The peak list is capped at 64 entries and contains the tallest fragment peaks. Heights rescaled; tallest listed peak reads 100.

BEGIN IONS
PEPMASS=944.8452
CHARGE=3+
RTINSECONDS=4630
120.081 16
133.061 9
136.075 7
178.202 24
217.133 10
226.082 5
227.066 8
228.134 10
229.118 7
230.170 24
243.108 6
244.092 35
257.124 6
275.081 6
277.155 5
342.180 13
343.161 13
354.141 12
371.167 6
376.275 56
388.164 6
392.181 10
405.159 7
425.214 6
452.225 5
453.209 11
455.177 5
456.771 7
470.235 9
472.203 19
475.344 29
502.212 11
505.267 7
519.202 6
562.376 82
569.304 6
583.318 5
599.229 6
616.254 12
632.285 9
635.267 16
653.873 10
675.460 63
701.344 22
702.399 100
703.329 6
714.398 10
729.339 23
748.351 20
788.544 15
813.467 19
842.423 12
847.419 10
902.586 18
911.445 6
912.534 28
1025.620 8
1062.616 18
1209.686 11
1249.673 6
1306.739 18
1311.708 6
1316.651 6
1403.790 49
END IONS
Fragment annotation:
- y1 +K(tmt), 376.275
- y2 +V, 475.344
- y3 +S, 562.376
- y4 +L, 675.460
- y5 +L, 788.544
- y6 +N, 902.586
- y7 +C(cam), 1062.616
- y8 +F, 1209.686
- y9 +P, 1306.739
- y9^2, 653.873
- y10 +P, 1403.790
- y10^2, 702.399
- b2 +DQ, 244.092
- b3 +V, 343.161
- b4 +E, 472.203
- b5 +Y, 635.267
- b6 +L, 748.351
- b7 +V, 847.419
- b11, 1316.651
- b2-H2O, 226.082
- b2-NH3, 227.066
- b4-NH3, 455.177
- int QV, 228.134
- int VE, 229.118
- int QN, 243.108
- int QQ, 257.124
- int C(cam)N, 275.081
- int YL, 277.155
- int QNV, 342.180
- int QQN, 371.167
- int C(cam)NL, 388.164
- int VEY, 392.181
- int PFC(cam), 405.159
- int VQQN, 470.235
- int PPFC(cam), 502.212
- int VEYL, 505.267
- int PFC(cam)N, 519.202
- int PPFC(cam)N, 616.254
- int PFC(cam)NL, 632.285
- int PPFC(cam)NL, 729.339
- imm F, 120.081
- imm Y, 136.075
- whole tag, 230.170
Ranking:
1. DQVEYLVQQNVIPPFC(cam)NLLSVK(tmt): very high
Molecular formula: C126[13C]4H207N30[15N]O37S
Calculated mass: 2831.5094 Da
Error: +1.5 ppm
From protein: Importin subunit alpha-4 (Kpna3, O35344)
Location: 402-423

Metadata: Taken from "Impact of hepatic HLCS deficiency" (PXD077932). Species sampled: Mus musculus. Recorded for this sample: run type: fraction series; material: liver; genotype: Hlcs floxed; time: 24 h fasted; tmt mix: eGFP-injected control and iCre-injected Hlcs liver knockout; fraction: 9. The proteins had been digested by trypsin. Fragmentation by HCD; spectra measured on Orbitrap Fusion Lumos.